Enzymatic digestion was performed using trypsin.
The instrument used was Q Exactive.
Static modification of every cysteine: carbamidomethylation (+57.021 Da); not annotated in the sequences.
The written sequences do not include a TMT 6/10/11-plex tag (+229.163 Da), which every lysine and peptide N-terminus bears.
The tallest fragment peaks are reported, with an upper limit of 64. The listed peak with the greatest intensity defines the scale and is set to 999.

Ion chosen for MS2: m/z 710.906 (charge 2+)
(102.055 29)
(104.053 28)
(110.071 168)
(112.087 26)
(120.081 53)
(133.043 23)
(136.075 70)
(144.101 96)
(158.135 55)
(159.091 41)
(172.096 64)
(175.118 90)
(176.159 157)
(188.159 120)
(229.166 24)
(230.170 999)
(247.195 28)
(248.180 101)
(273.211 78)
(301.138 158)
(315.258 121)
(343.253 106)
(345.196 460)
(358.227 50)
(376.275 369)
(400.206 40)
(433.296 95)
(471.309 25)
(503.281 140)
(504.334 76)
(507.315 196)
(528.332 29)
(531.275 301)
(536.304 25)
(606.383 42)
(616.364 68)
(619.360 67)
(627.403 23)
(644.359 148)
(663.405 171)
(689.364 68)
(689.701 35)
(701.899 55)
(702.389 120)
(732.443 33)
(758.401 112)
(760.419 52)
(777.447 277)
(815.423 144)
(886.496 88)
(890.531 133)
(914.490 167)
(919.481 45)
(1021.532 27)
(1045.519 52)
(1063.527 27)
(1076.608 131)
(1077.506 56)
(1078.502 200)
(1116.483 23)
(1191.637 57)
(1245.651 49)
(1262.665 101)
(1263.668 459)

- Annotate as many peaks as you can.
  [(376.275, "y1"), (507.315, "y2"), (606.383, "y3"), (663.405, "y4"), (777.447, "y5"), (890.531, "y6"), (1076.608, "y7"), (345.196, "b1"), (531.275, "b2"), (644.359, "b3"), (758.401, "b4"), (815.423, "b5"), (914.490, "b6"), (760.419, "y5-17"), (503.281, "a2"), (616.364, "a3"), (886.496, "a6"), (701.899, "prec-18^2"), (702.389, "prec-17^2"), (104.053, "M immonium"), (159.091, "W immonium"), (230.170, "tag ion")]

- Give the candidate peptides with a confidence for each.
  1. DWINGVMK [0.99]

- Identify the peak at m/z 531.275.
  The signal at m/z 531.275 corresponds to b2, namely the first 2 residues (DW), charge 1+.

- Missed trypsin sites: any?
  There are none.